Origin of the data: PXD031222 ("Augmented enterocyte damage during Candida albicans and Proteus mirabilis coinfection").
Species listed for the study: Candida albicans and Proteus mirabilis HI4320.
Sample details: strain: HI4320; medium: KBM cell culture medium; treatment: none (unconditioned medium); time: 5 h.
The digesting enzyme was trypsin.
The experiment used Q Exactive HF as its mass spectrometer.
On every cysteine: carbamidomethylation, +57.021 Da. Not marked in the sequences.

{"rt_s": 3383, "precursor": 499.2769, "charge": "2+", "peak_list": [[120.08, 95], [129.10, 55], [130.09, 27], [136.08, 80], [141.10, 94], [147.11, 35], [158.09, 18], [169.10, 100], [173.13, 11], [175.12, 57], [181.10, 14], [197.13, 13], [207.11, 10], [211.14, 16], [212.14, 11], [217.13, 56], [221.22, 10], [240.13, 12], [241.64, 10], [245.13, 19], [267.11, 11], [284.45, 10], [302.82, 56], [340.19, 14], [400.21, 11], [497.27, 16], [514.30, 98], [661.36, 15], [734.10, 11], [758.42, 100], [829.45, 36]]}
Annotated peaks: 175.12 is y1, 514.30 is y4, 661.36 is y5, 758.42 is y6, 829.45 is y7, 169.10 is b2, 240.13 is b3, 158.09 is y1-NH3, 400.21 is y3-NH3, 497.27 is y4-NH3, 141.10 is a2, 212.14 is a3, 211.14 is PL internal, 217.13 is PF-CO internal, 245.13 is PF internal, 340.19 is PLE internal, 120.08 is immonium F
Sequences that fit:
- APAPFPLER, 50%
- APAPFPIER, 50%
Observed mass: 996.539 Da